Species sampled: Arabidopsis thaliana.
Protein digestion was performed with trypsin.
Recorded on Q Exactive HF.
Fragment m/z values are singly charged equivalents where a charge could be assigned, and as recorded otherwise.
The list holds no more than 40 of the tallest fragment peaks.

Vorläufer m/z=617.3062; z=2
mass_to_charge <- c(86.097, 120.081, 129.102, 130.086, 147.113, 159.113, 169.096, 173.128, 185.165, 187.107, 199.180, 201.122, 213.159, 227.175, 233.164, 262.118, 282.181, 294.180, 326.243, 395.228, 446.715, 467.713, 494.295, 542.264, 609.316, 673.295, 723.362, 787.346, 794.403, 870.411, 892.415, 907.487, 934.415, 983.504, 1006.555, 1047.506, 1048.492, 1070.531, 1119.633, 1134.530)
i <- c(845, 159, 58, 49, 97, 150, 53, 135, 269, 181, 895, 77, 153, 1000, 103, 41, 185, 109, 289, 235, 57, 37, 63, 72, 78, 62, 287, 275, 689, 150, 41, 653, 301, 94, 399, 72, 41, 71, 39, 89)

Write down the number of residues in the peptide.
Peptide length = 10 residues.

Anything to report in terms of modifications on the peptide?
Yes. To be listed: oxidation on M7.

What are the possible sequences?
VSLFNMM(ox)TFK - 90% / VSLFNM(ox)MTFK - 5%
Same sequence; the site is what is uncertain.

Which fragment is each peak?
ion	m/z
immonium L/I	86.097
immonium F	120.081
y1-H2O	129.102
y1-NH3	130.086
y1	147.113
a2	159.113
b2-H2O	169.096
b2	187.107
b3-H2O	282.181
y2	294.180
y3	395.228
y7(2+)	467.713
y4	542.264
y6	787.346
y7-CH4SO	870.411
y7	934.415
y8-CH4SO	983.504
y8	1047.506
y9-CH4SO	1070.531
y9	1134.530

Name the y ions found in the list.
y1, y2, y3, y4, y6, y7, y8 and y9.